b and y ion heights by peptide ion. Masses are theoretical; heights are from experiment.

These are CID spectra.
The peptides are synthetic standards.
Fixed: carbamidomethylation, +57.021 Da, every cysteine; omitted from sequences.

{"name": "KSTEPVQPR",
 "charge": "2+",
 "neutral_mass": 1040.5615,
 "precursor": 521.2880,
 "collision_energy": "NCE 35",
 "peaks": [[175.119, 2, "y1"], [216.134, 5, "b2"], [250.153, 1, "y4++"], [272.142, 9, "b5++"], [272.172, 9, "y2"], [298.679, 2, "y5++"], [317.182, 2, "b3"], [321.676, 1, "b6++"], [385.706, 1, "b7++"], [400.230, 6, "y3"], [434.232, 2, "b8++"], [446.225, 16, "b4"], [457.241, 1, "y8++"], [499.299, 10, "y4"], [543.277, 1, "b5"], [596.352, 100, "y5"], [642.346, 4, "b6"], [725.394, 18, "y6"], [770.404, 7, "b7"], [826.442, 36, "y7"], [867.457, 2, "b8"], [913.474, 93, "y8"]]}

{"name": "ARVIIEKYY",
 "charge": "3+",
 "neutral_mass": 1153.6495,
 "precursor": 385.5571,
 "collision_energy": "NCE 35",
 "peaks": [[164.111, 1, "b3++"], [182.081, 9, "y1"], [220.653, 11, "b4++"], [228.146, 3, "b2"], [237.123, 1, "y3++"], [277.195, 49, "b5++"], [301.645, 8, "y4++"], [327.214, 16, "b3"], [341.716, 14, "b6++"], [345.145, 2, "y2"], [358.187, 50, "y5++"], [405.763, 1, "b7++"], [414.729, 1, "y6++"], [440.298, 100, "b4"], [464.263, 1, "y7++"], [473.239, 11, "y3"], [487.295, 17, "b8++"], [542.313, 1, "y8++"], [553.382, 9, "b5"], [602.282, 98, "y4"], [682.425, 1, "b6"], [715.366, 30, "y5"], [810.520, 1, "b7"]]}

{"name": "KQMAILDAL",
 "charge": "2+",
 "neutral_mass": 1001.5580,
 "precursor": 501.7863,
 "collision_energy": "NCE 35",
 "peaks": [[203.139, 13, "y2"], [230.123, 1, "b4++"], [257.161, 3, "b2"], [318.166, 19, "y3"], [343.207, 4, "b6++"], [388.201, 9, "b3"], [400.720, 16, "b7++"], [431.250, 61, "y4"], [436.239, 50, "b8++"], [459.238, 14, "b4"], [544.334, 10, "y5"], [572.323, 100, "b5"], [615.371, 7, "y6"], [685.407, 50, "b6"], [746.412, 4, "y7"], [800.433, 36, "b7"], [871.471, 62, "b8"], [874.470, 1, "y8"]]}

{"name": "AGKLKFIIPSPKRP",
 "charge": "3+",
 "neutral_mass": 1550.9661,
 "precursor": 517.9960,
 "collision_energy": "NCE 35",
 "peaks": [[249.163, 3, "y4++"], [249.674, 2, "b5++"], [257.161, 3, "b3"], [272.172, 3, "y2"], [292.679, 3, "y5++"], [323.208, 2, "b6++"], [341.206, 37, "y6++"], [370.245, 13, "b4"], [379.750, 9, "b7++"], [397.748, 9, "y7++"], [400.267, 5, "y3"], [436.292, 47, "b8++"], [454.290, 5, "y8++"], [484.818, 6, "b9++"], [497.319, 29, "y4"], [498.340, 16, "b5"], [527.824, 8, "y9++"], [584.352, 11, "y5"], [591.872, 21, "y10++"], [640.908, 6, "b12++"], [645.408, 5, "b6"], [648.414, 20, "y11++"], [681.404, 100, "y6"], [712.461, 3, "y12++"], [758.492, 15, "b7"], [794.488, 3, "y7"], [871.576, 40, "b8"], [907.572, 1, "y8"], [968.629, 1, "b9"], [1054.641, 1, "y9"], [1055.661, 1, "b10"]]}

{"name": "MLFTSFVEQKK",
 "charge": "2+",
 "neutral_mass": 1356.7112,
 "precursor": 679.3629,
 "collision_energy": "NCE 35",
 "peaks": [[245.132, 13, "b2"], [275.208, 3, "y2"], [316.192, 1, "y5++"], [392.200, 12, "b3"], [403.266, 8, "y3"], [433.243, 5, "y7++"], [483.766, 6, "y8++"], [493.248, 5, "b4"], [532.309, 17, "y4"], [557.301, 100, "y9++"], [580.280, 3, "b5"], [606.310, 1, "b10++"], [613.843, 26, "y10++"], [631.377, 22, "y5"], [727.348, 2, "b6"], [778.446, 27, "y6"], [826.417, 3, "b7"], [865.478, 44, "y7"], [955.459, 4, "b8"], [966.525, 48, "y8"], [1083.518, 4, "b9"], [1113.594, 49, "y9"], [1211.613, 3, "b10"], [1226.678, 3, "y10"]]}